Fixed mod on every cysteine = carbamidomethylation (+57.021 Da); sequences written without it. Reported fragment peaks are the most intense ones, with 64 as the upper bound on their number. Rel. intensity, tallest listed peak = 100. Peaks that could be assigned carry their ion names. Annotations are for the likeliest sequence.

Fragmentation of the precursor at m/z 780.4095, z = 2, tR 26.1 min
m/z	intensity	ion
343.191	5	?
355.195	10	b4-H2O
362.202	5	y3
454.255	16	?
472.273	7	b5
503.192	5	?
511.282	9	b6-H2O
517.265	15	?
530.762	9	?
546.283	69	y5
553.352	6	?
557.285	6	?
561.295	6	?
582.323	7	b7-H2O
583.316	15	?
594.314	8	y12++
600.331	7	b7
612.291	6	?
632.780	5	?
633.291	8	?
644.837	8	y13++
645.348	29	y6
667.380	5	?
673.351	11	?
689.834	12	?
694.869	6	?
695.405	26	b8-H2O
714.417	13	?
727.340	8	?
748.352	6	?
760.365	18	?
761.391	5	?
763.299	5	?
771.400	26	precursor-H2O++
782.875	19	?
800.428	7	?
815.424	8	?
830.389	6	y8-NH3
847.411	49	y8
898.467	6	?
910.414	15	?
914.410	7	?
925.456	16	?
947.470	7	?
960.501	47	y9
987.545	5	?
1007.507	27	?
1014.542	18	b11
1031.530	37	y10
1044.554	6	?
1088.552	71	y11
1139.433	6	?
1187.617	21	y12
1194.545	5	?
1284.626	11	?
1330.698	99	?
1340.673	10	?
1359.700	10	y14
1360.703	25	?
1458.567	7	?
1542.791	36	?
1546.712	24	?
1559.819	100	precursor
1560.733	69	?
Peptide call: SIATVGALSDVPSNTK [99%]
Mods: none | Elemental formula: C66H114N18O25 | Calculated monoisotopic mass: 1558.8203 Da | Precursor error: -10.1 ppm | Bonds covered: 10 of 15 | From protein: Uncharacterized protein (PDIGIT_LOCUS3147, A0A9W4XM44) | Position in protein: 424-439 | Taxon: Periconia digitata | Residues whose order the peaks leave open: S1-I2, S9-D10, P12-S13, N14-K16

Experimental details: The sample analysed here came from Periconia digitata. Sample conditions: strain: Y3 (CNCM I-4278); material: mycelium. Proteins were digested with trypsin. The data come from timsTOF Pro.